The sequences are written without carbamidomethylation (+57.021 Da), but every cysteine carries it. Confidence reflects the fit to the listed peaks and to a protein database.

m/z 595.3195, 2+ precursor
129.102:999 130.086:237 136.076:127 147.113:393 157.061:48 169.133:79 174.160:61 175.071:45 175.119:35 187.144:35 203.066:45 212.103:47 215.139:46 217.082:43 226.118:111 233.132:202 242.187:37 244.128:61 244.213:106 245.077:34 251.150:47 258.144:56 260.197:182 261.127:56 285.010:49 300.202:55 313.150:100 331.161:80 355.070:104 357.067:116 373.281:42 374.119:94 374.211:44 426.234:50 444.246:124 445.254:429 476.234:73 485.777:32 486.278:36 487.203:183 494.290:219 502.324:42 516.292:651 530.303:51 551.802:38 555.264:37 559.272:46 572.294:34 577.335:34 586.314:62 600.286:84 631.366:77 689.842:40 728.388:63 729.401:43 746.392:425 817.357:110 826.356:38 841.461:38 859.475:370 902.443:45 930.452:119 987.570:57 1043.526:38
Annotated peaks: 129.102 -> y1-H2O | 746.392 -> y6 | 147.113 -> y1 | 859.475 -> y7 | 130.086 -> y1-NH3 | 494.290 -> y8++ | 487.203 -> int(IDEE) | 260.197 -> y2 | 444.246 -> b4 | 817.357 -> b7 | 313.150 -> b3-H2O | 374.119 -> int(DEE) | 331.161 -> b3 | 631.366 -> y5 | 728.388 -> y6-H2O | 586.314 -> precursor-H2O++ | 244.128 -> int(DK) | 987.570 -> y8 | 426.234 -> b4-H2O | 559.272 -> b5 | 203.066 -> b2 | 175.071 -> a2 | 217.082 -> int(DE-CO) | 373.281 -> y3 | 502.324 -> y4 | 841.461 -> y7-H2O | 1043.526 -> b9 | 551.802 -> y9++ | 242.187 -> y2-H2O | 486.278 -> y8-NH3++ 13C | 245.077 -> int(DE) | 485.777 -> y8-NH3++
Leading candidate: SDKIDEEIIK, probability 0.99
Modified residues: none; Precursor mass error: +0.6 ppm; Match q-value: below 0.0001

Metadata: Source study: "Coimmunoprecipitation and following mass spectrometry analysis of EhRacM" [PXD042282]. The sample analysed here came from Entamoeba histolytica HM-1:IMSS. Sample conditions: strain: HM-1:IMSS; material: trophozoites; genotype: HA-EhRacM overexpression; treatment: DSP crosslinking; medium: BIS medium; extract: anti-HA co-immunoprecipitation eluate. Protease used: trypsin. The instrument was Orbitrap Fusion Lumos.